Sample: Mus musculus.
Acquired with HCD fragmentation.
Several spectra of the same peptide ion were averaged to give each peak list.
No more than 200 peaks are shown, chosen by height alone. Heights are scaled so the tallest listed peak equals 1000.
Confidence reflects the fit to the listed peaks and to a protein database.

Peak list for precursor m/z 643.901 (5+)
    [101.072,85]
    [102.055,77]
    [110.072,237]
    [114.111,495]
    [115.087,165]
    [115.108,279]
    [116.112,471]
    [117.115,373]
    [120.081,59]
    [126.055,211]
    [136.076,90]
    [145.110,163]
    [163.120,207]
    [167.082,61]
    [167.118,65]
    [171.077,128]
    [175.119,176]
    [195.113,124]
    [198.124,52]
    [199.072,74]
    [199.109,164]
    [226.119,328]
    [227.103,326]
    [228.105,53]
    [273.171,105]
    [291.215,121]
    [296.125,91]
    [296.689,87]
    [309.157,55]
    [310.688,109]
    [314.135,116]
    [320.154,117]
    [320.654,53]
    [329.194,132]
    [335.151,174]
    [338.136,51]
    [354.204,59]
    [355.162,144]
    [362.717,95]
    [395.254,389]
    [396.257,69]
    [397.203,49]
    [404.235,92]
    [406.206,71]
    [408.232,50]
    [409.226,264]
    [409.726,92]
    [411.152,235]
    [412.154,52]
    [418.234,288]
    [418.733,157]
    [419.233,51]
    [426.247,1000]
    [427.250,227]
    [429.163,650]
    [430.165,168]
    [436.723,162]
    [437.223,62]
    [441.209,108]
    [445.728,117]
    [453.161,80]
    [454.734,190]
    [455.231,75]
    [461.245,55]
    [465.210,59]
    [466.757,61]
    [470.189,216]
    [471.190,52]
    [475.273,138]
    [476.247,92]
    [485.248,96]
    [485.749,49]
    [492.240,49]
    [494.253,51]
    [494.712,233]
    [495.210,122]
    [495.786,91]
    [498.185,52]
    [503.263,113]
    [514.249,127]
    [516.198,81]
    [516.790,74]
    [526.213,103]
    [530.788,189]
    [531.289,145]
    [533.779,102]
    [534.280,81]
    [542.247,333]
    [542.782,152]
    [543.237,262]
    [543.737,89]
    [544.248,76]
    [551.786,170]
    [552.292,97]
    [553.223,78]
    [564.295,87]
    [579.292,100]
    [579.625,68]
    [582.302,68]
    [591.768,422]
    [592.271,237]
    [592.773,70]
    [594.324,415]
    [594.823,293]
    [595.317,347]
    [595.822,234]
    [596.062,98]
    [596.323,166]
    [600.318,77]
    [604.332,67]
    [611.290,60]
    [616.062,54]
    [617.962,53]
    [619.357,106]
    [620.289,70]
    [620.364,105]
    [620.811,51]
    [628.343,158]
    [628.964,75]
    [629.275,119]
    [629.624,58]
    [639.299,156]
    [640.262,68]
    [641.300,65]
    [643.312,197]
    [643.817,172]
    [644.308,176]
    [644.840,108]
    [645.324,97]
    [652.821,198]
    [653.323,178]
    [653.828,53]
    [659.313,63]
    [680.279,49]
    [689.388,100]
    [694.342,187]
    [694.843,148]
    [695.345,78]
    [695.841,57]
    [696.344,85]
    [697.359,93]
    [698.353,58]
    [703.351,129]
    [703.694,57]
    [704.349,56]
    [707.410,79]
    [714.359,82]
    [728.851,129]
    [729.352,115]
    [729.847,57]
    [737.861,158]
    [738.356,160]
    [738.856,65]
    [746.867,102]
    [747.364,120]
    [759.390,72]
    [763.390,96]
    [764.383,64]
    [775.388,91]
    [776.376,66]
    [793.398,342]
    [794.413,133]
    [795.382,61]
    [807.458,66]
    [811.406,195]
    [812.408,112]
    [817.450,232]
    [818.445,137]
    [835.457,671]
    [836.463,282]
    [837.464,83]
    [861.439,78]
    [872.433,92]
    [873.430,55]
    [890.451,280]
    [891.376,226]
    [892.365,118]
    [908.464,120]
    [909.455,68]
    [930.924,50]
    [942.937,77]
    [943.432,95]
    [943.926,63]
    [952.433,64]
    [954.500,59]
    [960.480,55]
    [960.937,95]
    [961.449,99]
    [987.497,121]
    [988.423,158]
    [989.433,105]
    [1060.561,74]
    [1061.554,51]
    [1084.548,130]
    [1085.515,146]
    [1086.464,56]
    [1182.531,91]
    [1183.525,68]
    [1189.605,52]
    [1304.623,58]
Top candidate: (itraq4)-IHPQSQPQEDTSPESDIPPPPNSS(ph)PPGR (likely, 80%); (itraq4)-IHPQSQPQEDTSPESDIPPPPNS(ph)SPPGR (long shot, 20%)
Too few site-determining ions to place the modification firmly.
From protein: Neutrophil cytosol factor 2 (Ncf2, O70145); Organism: Mus musculus
Assigned peaks (first sequence):
175.119 y1
329.194 y3
426.247 y4
680.279 y6
891.376 y8
988.423 y9
494.712 y9++
543.237 y10++
1182.531 y11
591.768 y11++
395.254 b2
198.124 b2++
310.688 b4++
707.410 b5
354.204 b5++
835.457 b6
418.234 b6++
466.757 b7++
1060.561 b8
530.788 b8++
1189.605 b9
595.317 b9++
1304.623 b10
652.821 b10++
703.351 b11++
746.867 b12++
795.382 b13++
960.937 b16++
408.232 y4-H2O
409.226 y4-NH3
582.302 y6-H3PO4
696.344 y7-H3PO4
793.398 y8-H3PO4
397.203 y8-H3PO4++
890.451 y9-H3PO4
445.728 y9-H3PO4++
987.497 y10-H3PO4
494.253 y10-H3PO4++
1084.548 y11-H3PO4
542.782 y11-H3PO4++
639.299 y12-H2O++
689.388 b5-H2O
817.450 b6-H2O
694.342 b11-H2O++
737.861 b12-H2O++
738.356 b12-NH3++
952.433 b16-NH3++
807.458 a6
167.118 int. PP-CO
195.113 int. PP
199.109 int. PE-CO
226.119 int. PQ
227.103 int. PE
296.125 int. SPE-H2O
309.157 int. PPN
314.135 int. SPE
355.162 int. PQE
406.206 int. PPPN
429.163 int. PESD
441.209 int. PQSQ
470.189 int. PQED
503.263 int. PPPPN
542.247 int. PESDI
101.072 immonium Q
102.055 immonium E
110.072 immonium H
145.110 intact tag
114.111 reporter
115.108 reporter
116.112 reporter
117.115 reporter
228.105 int. PE iso1
396.257 b2 iso1
418.733 b6++ iso1
419.233 b6++ iso2
427.250 y4 iso1
430.165 int. PESD iso1
471.190 int. PQED iso1
495.210 y9++ iso1
531.289 b8++ iso1
543.737 y10++ iso1
544.248 y10++ iso2
592.271 y11++ iso1
592.773 y11++ iso2
595.822 b9++ iso1
596.323 b9++ iso2
653.323 b10++ iso1
653.828 b10++ iso2
694.843 b11-H2O++ iso1
695.345 b11-H2O++ iso2
695.841 b11-H2O++ iso3
738.856 b12-NH3++ iso1
747.364 b12++ iso1
794.413 y8-H3PO4 iso1
818.445 b6-H2O iso1
836.463 b6 iso1
837.464 b6 iso2
892.365 y8 iso1
961.449 b16++ iso1
989.433 y9 iso1
1061.554 b8 iso1
1183.525 y11 iso1